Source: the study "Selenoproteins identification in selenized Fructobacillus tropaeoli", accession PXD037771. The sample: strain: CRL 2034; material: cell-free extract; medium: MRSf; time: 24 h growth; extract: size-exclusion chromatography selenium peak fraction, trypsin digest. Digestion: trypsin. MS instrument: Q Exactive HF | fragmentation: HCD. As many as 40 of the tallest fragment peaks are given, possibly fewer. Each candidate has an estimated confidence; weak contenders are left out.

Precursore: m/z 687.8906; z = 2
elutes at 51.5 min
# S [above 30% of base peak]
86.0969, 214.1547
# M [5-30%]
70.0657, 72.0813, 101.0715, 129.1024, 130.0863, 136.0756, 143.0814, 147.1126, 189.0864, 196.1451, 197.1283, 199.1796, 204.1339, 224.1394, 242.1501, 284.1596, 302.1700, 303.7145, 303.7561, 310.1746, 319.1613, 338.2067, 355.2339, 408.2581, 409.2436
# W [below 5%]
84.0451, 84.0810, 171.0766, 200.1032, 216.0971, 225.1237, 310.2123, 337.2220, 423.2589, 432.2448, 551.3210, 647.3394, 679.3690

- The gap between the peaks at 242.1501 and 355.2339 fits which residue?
  The distance between the peaks is 113.0838, which fits the residue mass of leucine or isoleucine (L/I), 113.0841.

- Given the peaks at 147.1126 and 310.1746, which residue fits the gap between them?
  Here the gap is 163.0620, a match for tyrosine (Y) with its residue mass of 163.0633.

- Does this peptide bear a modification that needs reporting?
  No reportable modification.

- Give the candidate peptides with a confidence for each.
  QLLAAAQQQLYK (0.99)

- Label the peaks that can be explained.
  y1 147.1126, y2 310.1746, y3 423.2589, y4 551.3210, y5 679.3690, b2 242.1501, b3 355.2339, y1-H2O 129.1024, y1-NH3 130.0863, b2-H2O 224.1394, b2-NH3 225.1237, b3-H2O 337.2220, b3-NH3 338.2067, b4-H2O 408.2581, b4-NH3 409.2436, a1 101.0715, a2 214.1547, internal-AA 143.0814, internal-AQ 200.1032, Imm-Q-NH3 84.0451, Imm-K-NH3 84.0810, Imm-L/I 86.0969, Imm-Y 136.0756

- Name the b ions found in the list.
  b2 and b3.

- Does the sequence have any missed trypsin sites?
  No, none.

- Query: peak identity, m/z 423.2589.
  m/z 423.2589 = y3; the last 3 residues (LYK), charge 1+.